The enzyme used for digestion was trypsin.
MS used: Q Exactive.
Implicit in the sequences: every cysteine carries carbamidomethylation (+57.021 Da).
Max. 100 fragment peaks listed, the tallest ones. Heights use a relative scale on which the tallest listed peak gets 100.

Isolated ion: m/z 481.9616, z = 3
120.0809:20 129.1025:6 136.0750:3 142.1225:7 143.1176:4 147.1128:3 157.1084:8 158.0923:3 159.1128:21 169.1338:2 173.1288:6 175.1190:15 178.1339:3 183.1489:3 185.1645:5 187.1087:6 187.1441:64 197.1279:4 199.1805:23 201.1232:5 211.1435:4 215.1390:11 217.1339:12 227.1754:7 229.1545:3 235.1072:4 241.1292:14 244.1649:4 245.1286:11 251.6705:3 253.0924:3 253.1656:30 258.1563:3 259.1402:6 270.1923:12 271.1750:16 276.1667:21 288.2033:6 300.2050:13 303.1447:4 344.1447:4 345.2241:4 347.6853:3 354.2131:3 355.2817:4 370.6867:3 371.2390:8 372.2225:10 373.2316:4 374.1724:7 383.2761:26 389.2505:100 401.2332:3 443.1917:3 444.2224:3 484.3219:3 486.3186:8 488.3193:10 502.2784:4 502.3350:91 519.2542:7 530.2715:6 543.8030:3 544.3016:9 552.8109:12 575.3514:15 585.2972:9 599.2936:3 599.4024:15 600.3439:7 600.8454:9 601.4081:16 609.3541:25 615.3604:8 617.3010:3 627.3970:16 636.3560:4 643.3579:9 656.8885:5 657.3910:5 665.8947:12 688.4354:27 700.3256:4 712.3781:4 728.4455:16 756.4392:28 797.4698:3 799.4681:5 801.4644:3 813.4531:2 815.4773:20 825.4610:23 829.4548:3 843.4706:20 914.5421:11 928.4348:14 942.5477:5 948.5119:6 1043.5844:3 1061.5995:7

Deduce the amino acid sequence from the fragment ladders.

Taking the precursor at m/z 481.9616 with its charge of 3+, we get a neutral mass of 1442.863 Da.

y series, read from the C-terminus, beginning at water plus a proton (19.018):
y2 288.2033: +269.1855 = tentatively L/I + R, order unknown
y3 389.2505: +101.0472 = T
y4 502.3350: +113.0845 = L/I
y5 601.4081: +99.0731 = V
y6 688.4354: +87.0273 = S
y(n) 1061.5995: +373.1641 = a gap, not read here
MH+ minus the last y ion: 382.27 = a gap, not read here

b ladder from the N-terminus, baseline proton = 1.007:
b2 227.1754: +226.1681 = possibly L/I + L/I
b3 383.2761: +156.1007 = R
b5 627.3970: +244.1209 = tentatively F + P, or L/I + M, order unknown
b6 756.4392: +129.0422 = E
b7 843.4706: +87.0314 = S
b8 942.5477: +99.0771 = V

Partial sequence: (226.1681 Da)R(244.1209 Da)ESVLT(269.1855 Da). Mass does not tell L from I, so L stands for either.

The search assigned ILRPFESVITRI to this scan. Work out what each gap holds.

IL accounts for the 226.1681 gap (calc. 226.168).
PF accounts for the 244.1209 gap (calc. 244.121).
RI accounts for the 269.1855 gap (calc. 269.185).
Peptide mass: 1442.861 Da (calculated).

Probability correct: 0.99
Fragment matches:
ion	m/z
y(2)	288.2033
y(3)	389.2505
y(4)	502.3350
y(4)^2	251.6705
y(5)	601.4081
y(6)	688.4354
y(9)	1061.5995
y(10)^2	609.3541
y(11)^2	665.8947
b(2)	227.1754
b(3)	383.2761
b(5)	627.3970
b(6)	756.4392
b(7)	843.4706
b(8)	942.5477
b(11)^2	656.8885
y(2)-H2O	270.1923
y(2)-NH3	271.1750
y(3)-H2O	371.2390
y(3)-NH3	372.2225
y(4)-H2O	484.3219
y(7)-H2O	799.4681
y(9)-H2O	1043.5844
y(10)-H2O^2	600.3439
y(10)-NH3^2	600.8454
b(7)-H2O	825.4610
a(2)	199.1805
a(3)	355.2817
a(5)	599.4024
a(6)	728.4455
a(7)	815.4773
a(8)	914.5421
internal SV-CO	159.1128
internal SV	187.1087
internal IT-CO	187.1441
internal IT-H2O	197.1279
internal IT	215.1390
internal PF-CO	217.1339
internal PF	245.1286
internal TR	258.1563
internal PFE	374.1724
internal RPFE	530.2715
imm. F	120.0809
b(11)^2 isotope	657.3910